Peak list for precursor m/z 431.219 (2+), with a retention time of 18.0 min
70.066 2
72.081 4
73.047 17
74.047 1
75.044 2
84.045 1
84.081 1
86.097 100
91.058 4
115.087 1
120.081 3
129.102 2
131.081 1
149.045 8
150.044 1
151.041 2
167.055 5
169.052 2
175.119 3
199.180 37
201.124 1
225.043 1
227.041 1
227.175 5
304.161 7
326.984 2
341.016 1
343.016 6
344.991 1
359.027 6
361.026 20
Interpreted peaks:
- y1, 175.119
- y2, 304.161
- b2, 227.175
- a2, 199.180
- internal LS, 201.124
- imm E-H2O, 84.045
- imm L/I, 86.097
Proposed peptides:
#1 LLSEDER (prob. 0.80)
Observed mass: 860.423 Da

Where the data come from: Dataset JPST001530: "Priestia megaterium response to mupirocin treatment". Biological source: Priestia megaterium NBRC 15308 = ATCC 14581. Experimental condition: strain: NBRC 15308 (ATCC 14581). For digestion, trypsin was used. Recorded on Q Exactive.